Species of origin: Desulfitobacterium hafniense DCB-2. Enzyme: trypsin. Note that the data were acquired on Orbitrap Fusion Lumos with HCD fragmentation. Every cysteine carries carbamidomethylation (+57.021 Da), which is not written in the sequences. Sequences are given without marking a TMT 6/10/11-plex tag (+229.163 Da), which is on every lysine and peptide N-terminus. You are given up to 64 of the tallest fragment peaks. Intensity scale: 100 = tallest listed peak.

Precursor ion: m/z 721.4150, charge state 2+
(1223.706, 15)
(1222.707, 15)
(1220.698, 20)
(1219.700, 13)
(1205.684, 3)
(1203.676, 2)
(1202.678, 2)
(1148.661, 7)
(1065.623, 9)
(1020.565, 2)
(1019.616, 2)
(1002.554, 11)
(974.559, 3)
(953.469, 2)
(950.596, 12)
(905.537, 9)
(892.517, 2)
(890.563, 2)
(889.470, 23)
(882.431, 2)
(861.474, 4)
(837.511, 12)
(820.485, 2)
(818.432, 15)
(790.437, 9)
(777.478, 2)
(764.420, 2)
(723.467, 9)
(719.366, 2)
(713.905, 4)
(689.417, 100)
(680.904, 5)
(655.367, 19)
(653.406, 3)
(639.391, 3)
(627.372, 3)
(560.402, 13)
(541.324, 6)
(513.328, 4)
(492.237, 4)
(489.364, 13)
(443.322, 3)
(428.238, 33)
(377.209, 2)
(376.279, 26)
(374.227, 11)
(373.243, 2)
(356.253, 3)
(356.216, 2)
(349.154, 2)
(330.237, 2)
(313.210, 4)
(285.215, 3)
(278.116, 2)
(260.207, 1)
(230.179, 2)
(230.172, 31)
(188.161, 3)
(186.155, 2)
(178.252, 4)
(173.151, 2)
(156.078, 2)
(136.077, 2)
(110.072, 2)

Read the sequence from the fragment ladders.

Converting the precursor at m/z 721.4150 (2+) to neutral mass gives 1440.815 Da.

The y series is read from the C-terminus and starts from water plus a proton (19.018):
y1 376.279: +357.261 = K(+229.16)
y2 489.364: +113.085 = L/I
y3 560.402: +71.038 = A
y4 723.467: +163.065 = Y
y5 837.511: +114.044 = N
y6 950.596: +113.085 = L/I
y7 1065.623: +115.027 = D
From the last y ion up to MH+: 376.20 = M(+15.99) with the terminal +229.16

b ions read from the N-terminal end; the starting point is a proton (1.007):
b1 377.209: +376.202 = M(+15.99) with the terminal +229.16
b2 492.237: +115.028 = D
b4 719.366: +227.129 = a gap that could be A + R, or L/I + N, or Q + V
b5 882.431: +163.065 = Y
b6 953.469: +71.038 = A
From the final b ion to the full peptide (MH+, water subtracted): 470.34 = a gap that could be K(+229.16) + L/I

Record: peptide M[Oxidation]DINYAIK, matched; mass 1440.805 Da, calculated. These steps cannot tell L from I.

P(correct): 0.99
Peak identities: [(136.077, "Imm-Y"), (230.172, "tag ion"), (349.154, "NYA internal"), (376.279, "y1+"), (377.209, "b1+"), (428.238, "b2-CH4SO+"), (489.364, "y2+"), (492.237, "b2+"), (541.324, "b3-CH4SO+"), (560.402, "y3+"), (655.367, "b4-CH4SO+"), (689.417, "prec-CH4SO++"), (719.366, "b4+"), (723.467, "y4+"), (818.432, "b5-CH4SO+"), (820.485, "y5-NH3+"), (837.511, "y5+"), (882.431, "b5+"), (889.470, "b6-CH4SO+"), (950.596, "y6+"), (953.469, "b6+"), (1002.554, "b7-CH4SO+"), (1065.623, "y7+")]